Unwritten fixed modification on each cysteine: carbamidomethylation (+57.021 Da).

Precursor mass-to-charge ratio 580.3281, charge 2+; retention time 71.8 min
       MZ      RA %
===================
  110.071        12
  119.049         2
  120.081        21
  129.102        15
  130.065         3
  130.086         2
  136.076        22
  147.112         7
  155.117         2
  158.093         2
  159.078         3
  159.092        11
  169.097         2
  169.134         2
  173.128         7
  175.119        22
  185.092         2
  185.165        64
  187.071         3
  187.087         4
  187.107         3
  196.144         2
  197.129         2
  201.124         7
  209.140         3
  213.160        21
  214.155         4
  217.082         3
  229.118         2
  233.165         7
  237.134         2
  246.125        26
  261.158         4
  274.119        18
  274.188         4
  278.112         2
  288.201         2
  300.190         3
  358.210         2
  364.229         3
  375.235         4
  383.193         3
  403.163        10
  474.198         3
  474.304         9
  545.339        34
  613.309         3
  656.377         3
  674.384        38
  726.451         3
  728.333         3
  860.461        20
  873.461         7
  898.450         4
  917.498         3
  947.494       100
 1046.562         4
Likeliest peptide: LVSWEAVSIR
ID confidence: 0.99
Modifications: none; Chemical formula: C53H86N14O15; Monoisotopic mass: 1158.6397 Da; Precursor error: +1.7 ppm; Matched intensity: 72%; Backbone bonds with an ion: 9 of 9; Observed mass: 1158.642 Da; Order not shown by the fragments: none
Fragment ions:
- 947.494: y(8)
- 185.165: a(2)
- 674.384: y(6)
- 545.339: y(5)
- 246.125: int SW-CO
- 175.119: y(1)
- 213.160: b(2)
- 860.461: y(7)
- 274.119: int SW
- 159.092: W immonium
- 403.163: int SWE
- 474.304: y(4)
- 173.128: int SI-CO
- 201.124: int SI
- 1046.562: y(9)
- 375.235: y(3)
- 474.198: int SWEA
- 656.377: y(6)-H2O
- 300.190: b(3)
- 187.107: int VS
- 288.201: y(2)
- 358.210: y(3)-NH3
- 158.093: y(1)-NH3
- 169.097: int VS-H2O

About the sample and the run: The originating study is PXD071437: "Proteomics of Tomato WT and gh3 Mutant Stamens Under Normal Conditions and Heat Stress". Source organism: Solanum lycopersicum. Experimental condition: strain: Micro-Tom; material: stamens from 10 mm floral buds. The protease used was trypsin. Acquired on Q Exactive.